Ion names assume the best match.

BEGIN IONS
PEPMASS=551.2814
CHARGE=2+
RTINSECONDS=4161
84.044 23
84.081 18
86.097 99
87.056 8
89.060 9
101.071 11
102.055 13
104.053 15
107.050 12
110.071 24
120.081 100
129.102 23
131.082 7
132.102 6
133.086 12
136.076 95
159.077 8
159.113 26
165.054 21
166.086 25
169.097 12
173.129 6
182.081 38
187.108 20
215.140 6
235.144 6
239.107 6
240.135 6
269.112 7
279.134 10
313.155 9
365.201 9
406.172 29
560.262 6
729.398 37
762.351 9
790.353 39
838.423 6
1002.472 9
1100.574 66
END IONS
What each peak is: imm L/I 86.097 | imm H 110.071 | int SA-CO 131.082 | imm Y 136.076 | int SA 159.077 | a2+ 159.113 | b2-H2O+ 169.097 | y1+ 182.081 | b2+ 187.108 | b3-H2O+ 240.135 | y2+ 269.112 | y6++ 365.201 | y3+ 406.172 | y6+ 729.398
Proposed sequence: VSADPLLHSY
Confidence in the match: firm
Precursor mass error: -1.8 ppm
Share of listed intensity explained: 47%
Bonds covered: 5 of 9
Protein match: Histone-lysine N-methyltransferase NSD2 (NSD2, O96028)
Order taken from the database: V1-S2, A3-D4, P5-L7

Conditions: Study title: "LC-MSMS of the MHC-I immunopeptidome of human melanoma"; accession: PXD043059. Sample organism: Homo sapiens. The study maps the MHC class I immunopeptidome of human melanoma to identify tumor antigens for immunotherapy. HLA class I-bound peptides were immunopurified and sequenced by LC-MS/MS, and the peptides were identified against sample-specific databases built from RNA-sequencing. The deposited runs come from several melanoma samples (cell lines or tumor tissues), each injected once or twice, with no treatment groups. Sample conditions: extract: MHC class I immunoprecipitated peptides. Which protease was used? None; the peptides were measured undigested. Acquisition instrument: orbitrap.